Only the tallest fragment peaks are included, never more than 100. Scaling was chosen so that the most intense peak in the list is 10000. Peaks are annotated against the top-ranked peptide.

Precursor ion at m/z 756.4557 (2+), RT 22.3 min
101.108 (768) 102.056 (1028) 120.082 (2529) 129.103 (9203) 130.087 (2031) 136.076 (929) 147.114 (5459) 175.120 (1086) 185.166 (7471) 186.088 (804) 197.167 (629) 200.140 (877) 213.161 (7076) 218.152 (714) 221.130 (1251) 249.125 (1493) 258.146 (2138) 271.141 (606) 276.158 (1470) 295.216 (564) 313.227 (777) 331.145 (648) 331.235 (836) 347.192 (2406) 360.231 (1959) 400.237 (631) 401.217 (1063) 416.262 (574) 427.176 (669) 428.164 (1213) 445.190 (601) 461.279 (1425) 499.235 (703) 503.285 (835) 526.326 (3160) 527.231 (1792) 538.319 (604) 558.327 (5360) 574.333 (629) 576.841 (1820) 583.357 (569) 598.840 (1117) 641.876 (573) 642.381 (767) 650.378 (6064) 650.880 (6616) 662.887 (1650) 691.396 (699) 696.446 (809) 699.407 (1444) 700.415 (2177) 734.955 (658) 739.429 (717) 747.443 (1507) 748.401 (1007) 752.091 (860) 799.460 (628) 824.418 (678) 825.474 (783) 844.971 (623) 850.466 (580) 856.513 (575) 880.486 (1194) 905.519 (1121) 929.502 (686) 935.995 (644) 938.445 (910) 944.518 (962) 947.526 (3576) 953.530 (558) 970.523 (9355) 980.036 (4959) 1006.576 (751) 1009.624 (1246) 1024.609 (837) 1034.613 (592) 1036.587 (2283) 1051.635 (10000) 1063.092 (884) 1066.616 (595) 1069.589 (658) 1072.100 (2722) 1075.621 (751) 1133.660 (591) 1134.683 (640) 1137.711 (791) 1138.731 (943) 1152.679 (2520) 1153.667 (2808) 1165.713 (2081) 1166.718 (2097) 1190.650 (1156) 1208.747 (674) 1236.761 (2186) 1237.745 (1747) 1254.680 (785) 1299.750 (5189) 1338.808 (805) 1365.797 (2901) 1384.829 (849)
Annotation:
| m/z | ion |
|---|---|
| 147.11 | y1 |
| 276.16 | y2 |
| 347.19 | y3 |
| 503.29 | y5 |
| 699.41 | y7 |
| 1051.64 | y10 |
| 526.33 | y10++ |
| 1152.68 | y11 |
| 576.84 | y11++ |
| 1299.75 | y12 |
| 650.38 | y12++ |
| 213.16 | b2 |
| 360.23 | b3 |
| 461.28 | b4 |
| 558.33 | b5 |
| 1009.62 | b9 |
| 1165.71 | b11 |
| 583.36 | b11++ |
| 1236.76 | b12 |
| 1365.80 | b13 |
| 129.10 | y1-H2O |
| 130.09 | y1-NH3 |
| 258.15 | y2-H2O |
| 1034.61 | y10-NH3 |
| 1134.68 | y11-H2O |
| 691.40 | y13-NH3++ |
| 185.17 | a2 |
| 747.44 | parent-H2O++ |
| 221.13 | internal FT-CO |
| 249.13 | internal FT |
| 101.11 | Imm-K |
| 102.06 | Imm-E |
| 120.08 | Imm-F |
| 650.88 | y12++ M+1 |
| 1166.72 | b11 M+1 |
Rank 1: LVFTPVRPVGVAEK
Match probability: 99%
Share of listed intensity explained: 58% | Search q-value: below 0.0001 | From protein: 4Fe-4S ferredoxin-type, iron-sulphur binding domain protein (DEACI_1723, A0A8S0X0I1) | Residues: 153-166 | Species: Acididesulfobacillus acetoxydans | Stretches of unproven order: L1-V2, V6-R7, P8-V9, G10-V11
Likely co-fragmented peptide: QMANVPSLDPGGTVK [z=2] - b3 331.15, b4 445.19, y10 970.52, y11 1069.59, y13 1254.68

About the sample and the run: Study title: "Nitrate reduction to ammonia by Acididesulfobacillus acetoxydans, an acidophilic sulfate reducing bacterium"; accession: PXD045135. Sample species: Acididesulfobacillus acetoxydans. Sample details: strain: DSM 29876; material: cells; medium: anoxic basal medium with glycerol and yeast extract; time: mid-exponential phase; treatment: sulfate as electron acceptor (20 mM sulfate). Digestion of the proteins employed trypsin. Mass spectrometer Orbitrap Exploris 480, fragmentation HCD.